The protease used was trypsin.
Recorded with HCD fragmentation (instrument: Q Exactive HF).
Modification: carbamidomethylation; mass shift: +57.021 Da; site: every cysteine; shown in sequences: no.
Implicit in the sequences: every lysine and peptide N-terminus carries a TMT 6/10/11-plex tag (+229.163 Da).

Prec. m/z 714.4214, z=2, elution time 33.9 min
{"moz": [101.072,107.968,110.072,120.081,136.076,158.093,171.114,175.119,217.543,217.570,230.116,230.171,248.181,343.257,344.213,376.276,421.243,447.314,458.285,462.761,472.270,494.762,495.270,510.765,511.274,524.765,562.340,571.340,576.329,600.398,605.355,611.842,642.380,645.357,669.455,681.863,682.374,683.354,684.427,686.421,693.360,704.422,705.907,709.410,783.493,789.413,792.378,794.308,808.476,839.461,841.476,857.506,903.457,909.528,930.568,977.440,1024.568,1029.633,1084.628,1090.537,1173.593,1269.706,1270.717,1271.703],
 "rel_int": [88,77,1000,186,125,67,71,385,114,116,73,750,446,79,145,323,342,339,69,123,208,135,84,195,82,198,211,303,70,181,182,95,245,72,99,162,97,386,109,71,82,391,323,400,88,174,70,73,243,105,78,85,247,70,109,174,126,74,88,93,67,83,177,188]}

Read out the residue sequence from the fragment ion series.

From precursor m/z 714.4214 and charge 2+, the neutral mass comes to 1426.828 Da.

y fragments, read from the C-terminus, starting with one water and one proton (19.018):
y1 175.119: +156.101 = R
y? 857.506: +682.387 = a gap of unknown composition
y? 1084.628: +227.122 = possibly A + R, or L/I + N, or Q + V
Whole peptide (MH+) minus the last y ion: 343.21 = N with the terminal +229.16

b series, read from the N-terminus, beginning at a proton (1.007):
b1 344.213: +343.206 = N with the terminal +229.16
b2 472.270: +128.057 = Q
b3 571.340: +99.070 = V
b4 684.427: +113.087 = L/I
b5 783.493: +99.066 = V
b6 930.568: +147.075 = F
b7 1029.633: +99.065 = V
From the last b ion up to MH+ less water: 380.19 = a gap of unknown composition

The complement of y 175.119 lies 224.09 from b 1029.633: possibly H + S

Result: NQVLVFV(224.09 Da)R, incomplete where a mass is shown. I and L are not distinguished.

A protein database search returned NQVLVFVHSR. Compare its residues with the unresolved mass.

Gap 224.09 -> HS (224.091)
Whole peptide: calculated 1426.825 Da, measured 1426.828.

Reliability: 99%
Peak annotations:
m/z 175.119: y(1)
m/z 857.506: y(7)
m/z 1084.628: y(9)
m/z 344.213: b(1)
m/z 472.270: b(2)
m/z 571.340: b(3)
m/z 684.427: b(4)
m/z 783.493: b(5)
m/z 930.568: b(6)
m/z 1029.633: b(7)
m/z 158.093: y(1)-NH3
m/z 705.907: parent-NH3(2+)
m/z 101.072: immonium Q
m/z 110.072: immonium H
m/z 120.081: immonium F
m/z 230.171: intact tag